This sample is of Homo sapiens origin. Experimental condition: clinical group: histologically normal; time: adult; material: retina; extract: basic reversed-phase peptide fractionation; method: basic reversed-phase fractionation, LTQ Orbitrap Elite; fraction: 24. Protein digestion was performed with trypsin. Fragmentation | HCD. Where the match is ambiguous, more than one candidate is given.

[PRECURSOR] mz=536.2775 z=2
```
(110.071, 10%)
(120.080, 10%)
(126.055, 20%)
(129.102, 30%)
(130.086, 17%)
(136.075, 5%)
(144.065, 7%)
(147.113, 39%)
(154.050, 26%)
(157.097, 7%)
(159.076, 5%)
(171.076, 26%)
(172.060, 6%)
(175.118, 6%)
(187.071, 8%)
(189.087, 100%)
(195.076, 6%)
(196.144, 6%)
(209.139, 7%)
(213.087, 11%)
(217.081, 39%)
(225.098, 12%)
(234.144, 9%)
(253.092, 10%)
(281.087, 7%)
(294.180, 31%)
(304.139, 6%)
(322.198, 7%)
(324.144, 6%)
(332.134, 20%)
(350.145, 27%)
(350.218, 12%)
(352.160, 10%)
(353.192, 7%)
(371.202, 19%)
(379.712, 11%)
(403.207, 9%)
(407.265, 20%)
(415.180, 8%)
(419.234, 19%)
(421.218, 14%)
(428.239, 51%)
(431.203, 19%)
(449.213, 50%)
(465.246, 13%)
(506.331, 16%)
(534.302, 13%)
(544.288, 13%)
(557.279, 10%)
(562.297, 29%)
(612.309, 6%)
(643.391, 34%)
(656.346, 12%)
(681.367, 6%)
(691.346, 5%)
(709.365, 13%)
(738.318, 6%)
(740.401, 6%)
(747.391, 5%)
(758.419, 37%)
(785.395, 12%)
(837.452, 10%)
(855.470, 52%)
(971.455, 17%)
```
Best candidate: SEPN[+0.9840]HVIFK
Reliability: 99%
Calculated monoisotopic mass: 1070.5397 Da
Bonds covered: 7 of 8
Source protein: S-arrestin (SAG, P10523)
Residues: 10-18
Measured neutral mass: 1070.540 Da
Identified fragments:
189.087,a2
855.470,y7
428.239,y7^2+
449.213,int. PN[+0.9840]HV
147.113,y1
217.081,b2
758.419,y6
643.391,y5
294.180,y2
129.102,y1-H2O
562.297,int. PN[+0.9840]HVI
350.145,int. PN[+0.9840]H
407.265,y3
371.202,y6-NH3^2+
130.086,y1-NH3
506.331,y4
465.246,int. N[+0.9840]HVI
709.365,int. PN[+0.9840]HVIF
225.098,int. N[+0.9840]H-CO
350.218,int. HVI
213.087,int. PN[+0.9840]
379.712,y6^2+
120.080,F immonium
352.160,int. N[+0.9840]HV
110.071,H immonium
253.092,int. N[+0.9840]H
322.198,y5^2+
324.144,b6-H2O^2+
Probable second peptide in the scan: VGEEVWHSK, 2+, precursor 535.77. Ions: b2 157.097, y2 234.144, b4 415.180, y4 557.279, y5 656.346, y6 785.395, y8 971.455